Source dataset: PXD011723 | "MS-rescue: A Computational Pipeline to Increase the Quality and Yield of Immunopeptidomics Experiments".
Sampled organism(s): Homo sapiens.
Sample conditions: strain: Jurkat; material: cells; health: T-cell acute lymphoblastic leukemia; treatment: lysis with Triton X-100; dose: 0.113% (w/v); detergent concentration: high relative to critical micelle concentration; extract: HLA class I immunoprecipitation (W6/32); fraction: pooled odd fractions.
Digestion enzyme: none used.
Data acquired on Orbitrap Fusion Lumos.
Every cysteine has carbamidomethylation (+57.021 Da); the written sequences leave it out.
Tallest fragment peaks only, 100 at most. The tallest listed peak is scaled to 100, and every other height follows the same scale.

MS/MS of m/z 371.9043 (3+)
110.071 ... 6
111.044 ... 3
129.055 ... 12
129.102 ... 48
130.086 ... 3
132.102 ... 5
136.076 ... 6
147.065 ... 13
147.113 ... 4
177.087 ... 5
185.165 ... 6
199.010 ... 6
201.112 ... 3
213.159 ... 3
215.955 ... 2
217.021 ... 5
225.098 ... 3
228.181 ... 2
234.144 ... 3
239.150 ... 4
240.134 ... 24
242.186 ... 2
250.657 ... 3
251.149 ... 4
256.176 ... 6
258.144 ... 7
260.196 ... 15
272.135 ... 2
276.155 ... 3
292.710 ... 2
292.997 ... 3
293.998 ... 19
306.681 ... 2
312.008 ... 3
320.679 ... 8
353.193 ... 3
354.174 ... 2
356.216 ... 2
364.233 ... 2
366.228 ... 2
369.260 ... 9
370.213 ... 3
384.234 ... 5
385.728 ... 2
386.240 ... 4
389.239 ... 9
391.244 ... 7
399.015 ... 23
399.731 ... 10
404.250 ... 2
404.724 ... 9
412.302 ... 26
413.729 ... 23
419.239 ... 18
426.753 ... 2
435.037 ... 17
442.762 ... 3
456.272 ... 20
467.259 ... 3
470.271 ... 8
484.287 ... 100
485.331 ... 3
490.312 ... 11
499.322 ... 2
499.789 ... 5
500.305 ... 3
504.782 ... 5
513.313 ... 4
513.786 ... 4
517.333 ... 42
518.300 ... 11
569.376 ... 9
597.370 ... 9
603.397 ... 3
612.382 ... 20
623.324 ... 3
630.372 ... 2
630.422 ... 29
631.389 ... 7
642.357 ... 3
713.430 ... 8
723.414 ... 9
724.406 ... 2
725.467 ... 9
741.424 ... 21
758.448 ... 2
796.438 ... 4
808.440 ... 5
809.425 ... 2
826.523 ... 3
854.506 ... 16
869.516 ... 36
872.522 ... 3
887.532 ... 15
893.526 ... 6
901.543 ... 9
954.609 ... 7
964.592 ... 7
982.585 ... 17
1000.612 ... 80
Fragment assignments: 132.10 [y1] | 260.20 [y2] | 389.24 [y3] | 517.33 [y4] | 630.42 [y5] | 901.54 [y7] | 1000.61 [y8] | 213.16 [b2] | 369.26 [b3] | 484.29 [b4] | 597.37 [b5] | 725.47 [b6] | 854.51 [b7] | 242.19 [y2-H2O] | 499.32 [y4-H2O] | 500.31 [y4-NH3] | 250.66 [y4-NH3++] | 442.76 [y7-NH3++] | 467.26 [b4-NH3] | 964.59 [b8-H2O] | 185.17 [a2] | 569.38 [a5] | 366.23 [precursor-NH3+++] | 228.18 [VR-CO internal] | 240.13 [KE-H2O internal] | 256.18 [VR internal] | 258.14 [KE internal] | 272.14 [RD internal] | 386.24 [KEK internal] | 513.31 [RDIK internal]
Assignment: IVRDIKEKL
Match confidence: confident, 99%
Competing matches: -
Modifications: none
Elemental formula: C50H92N14O14
Theoretical neutral mass: 1112.6917 Da
Precursor error: -0.6 ppm
Bond coverage: 8 of 8
Residues the ladder does not order: none